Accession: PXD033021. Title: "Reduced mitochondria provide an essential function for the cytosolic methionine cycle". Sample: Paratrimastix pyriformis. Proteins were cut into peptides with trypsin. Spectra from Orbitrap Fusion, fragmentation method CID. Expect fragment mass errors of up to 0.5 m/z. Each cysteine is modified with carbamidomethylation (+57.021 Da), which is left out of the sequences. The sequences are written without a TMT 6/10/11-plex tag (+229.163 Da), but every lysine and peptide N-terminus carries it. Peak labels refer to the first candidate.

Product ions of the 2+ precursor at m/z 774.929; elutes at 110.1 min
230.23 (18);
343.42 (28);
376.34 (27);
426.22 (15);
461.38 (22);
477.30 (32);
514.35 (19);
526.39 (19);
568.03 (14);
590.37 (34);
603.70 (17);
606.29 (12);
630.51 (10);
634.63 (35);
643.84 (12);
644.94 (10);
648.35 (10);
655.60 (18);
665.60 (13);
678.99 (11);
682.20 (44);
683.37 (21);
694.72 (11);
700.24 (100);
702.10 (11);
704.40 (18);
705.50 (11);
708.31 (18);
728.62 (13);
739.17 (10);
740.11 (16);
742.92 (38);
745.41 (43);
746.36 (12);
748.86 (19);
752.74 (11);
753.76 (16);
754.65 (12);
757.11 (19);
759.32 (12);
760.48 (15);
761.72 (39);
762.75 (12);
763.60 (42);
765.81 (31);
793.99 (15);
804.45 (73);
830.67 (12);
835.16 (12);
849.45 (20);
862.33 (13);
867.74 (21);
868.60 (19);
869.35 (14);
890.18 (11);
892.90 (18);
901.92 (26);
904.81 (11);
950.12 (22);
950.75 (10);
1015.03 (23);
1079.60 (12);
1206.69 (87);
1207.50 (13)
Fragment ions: 376.34 = y1, 606.29 = y3, 849.45 = y5, 1206.69 = y8, 343.42 = b1, 700.24 = b4, 765.81 = precursor-H2O^2, 1207.50 = y8 13C
Matches:
1. IPMEGWTEK [85%]
2. another sequence or form [15%]
Modifications: only the fixed ones; Formula: C65[13C]8H115N13[15N]2O19S; Backbone bonds with an ion: 4 of 8; Species: Paratrimastix pyriformis; Precursor neutral mass: 1547.843 Da